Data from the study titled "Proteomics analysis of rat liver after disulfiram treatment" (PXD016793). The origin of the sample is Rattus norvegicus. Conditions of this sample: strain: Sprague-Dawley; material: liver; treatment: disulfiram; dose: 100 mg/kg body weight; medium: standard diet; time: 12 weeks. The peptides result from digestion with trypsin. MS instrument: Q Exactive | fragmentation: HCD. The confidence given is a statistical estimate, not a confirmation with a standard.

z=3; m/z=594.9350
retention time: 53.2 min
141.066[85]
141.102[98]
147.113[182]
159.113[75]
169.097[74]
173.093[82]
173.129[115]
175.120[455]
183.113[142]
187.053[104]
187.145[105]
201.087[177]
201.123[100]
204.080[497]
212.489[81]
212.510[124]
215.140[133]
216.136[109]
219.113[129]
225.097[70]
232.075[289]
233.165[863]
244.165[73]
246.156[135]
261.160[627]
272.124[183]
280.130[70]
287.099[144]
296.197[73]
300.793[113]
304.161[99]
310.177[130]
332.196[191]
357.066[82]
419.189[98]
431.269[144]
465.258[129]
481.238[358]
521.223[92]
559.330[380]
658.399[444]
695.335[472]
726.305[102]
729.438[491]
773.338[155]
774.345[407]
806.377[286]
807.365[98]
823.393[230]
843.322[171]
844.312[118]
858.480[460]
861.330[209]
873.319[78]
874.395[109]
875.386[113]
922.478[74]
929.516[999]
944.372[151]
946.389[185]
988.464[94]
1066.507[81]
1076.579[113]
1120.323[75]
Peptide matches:
#1 C[+57.0215]AFSHNGSVQVDGNYK (firm, 99%)
PTMs: carbamidomethylation on C1
Calculated mass: 1781.7791 Da
Mass error: +2.3 ppm
Backbone bonds with an ion: 8 of 15
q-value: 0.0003
From protein: Cytochrome P450 4A10 (Cyp4a10, P08516)
Observed mass: 1781.783 Da
Order taken from the database: C1-A2, F3-N6, G7-S8, V11-D12, G13-N14
Fragment assignments:
147.113	y1
204.080	a2
232.075	b2
272.124	internal-VDG
287.099	internal-DGN
310.177	y2
481.238	y4
695.335	y6
823.393	y7
843.322	b8-H2O
861.330	b8
1066.507	y10